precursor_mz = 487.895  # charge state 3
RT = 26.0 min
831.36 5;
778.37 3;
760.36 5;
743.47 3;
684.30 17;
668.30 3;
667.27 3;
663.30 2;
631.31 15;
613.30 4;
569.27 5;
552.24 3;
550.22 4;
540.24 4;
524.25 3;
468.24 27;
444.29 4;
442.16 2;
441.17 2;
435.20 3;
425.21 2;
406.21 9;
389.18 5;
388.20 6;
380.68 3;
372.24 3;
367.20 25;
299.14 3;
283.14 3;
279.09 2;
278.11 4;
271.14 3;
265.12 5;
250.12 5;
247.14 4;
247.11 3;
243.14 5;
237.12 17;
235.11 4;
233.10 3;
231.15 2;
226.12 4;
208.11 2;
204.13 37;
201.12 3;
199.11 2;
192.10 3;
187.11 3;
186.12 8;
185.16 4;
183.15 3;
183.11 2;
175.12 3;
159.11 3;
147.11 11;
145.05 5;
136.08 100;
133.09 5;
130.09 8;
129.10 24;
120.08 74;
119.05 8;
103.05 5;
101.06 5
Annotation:
y1	147.11
y2	204.13
y3	367.20
y4	468.24
y5	631.31
y6	778.37
b2	243.14
b3	406.21
b4	569.27
b5	684.30
b6	831.36
y1-H2O	129.10
y1-NH3	130.09
y2-H2O	186.12
y2-NH3	187.11
y5-H2O	613.30
y6-H2O	760.36
y6-H2O^2+	380.68
b2-NH3	226.12
b3-H2O	388.20
b3-NH3	389.18
b4-NH3	552.24
b5-NH3	667.27
int. YT-CO	237.12
int. YT-H2O	247.11
int. NY-CO	250.12
int. YT	265.12
int. NY	278.11
int. NYY	441.17
int. YYD	442.16
imm(F)	120.08
imm(Y)	136.08
Match: KNYYDFYTYGK (99%)
PTMs: none
Formula: C71H92N14O20
Monoisotopic mass: 1460.6612 Da
Share of listed intensity explained: 81%
Bond coverage: 9 of 10
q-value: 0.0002
Source protein: Larval serum protein 1 gamma chain (Lsp1gamma, P11997)
Position in protein: 373-383
Measured neutral mass: 1460.663 Da
Order not shown by the fragments: K1-N2

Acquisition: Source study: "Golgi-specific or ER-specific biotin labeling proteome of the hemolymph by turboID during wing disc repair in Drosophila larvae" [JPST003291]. The sample was taken from Drosophila melanogaster. The peptides result from digestion with trypsin. Mass spectrometer: Q Exactive. Fragmentation method: HCD.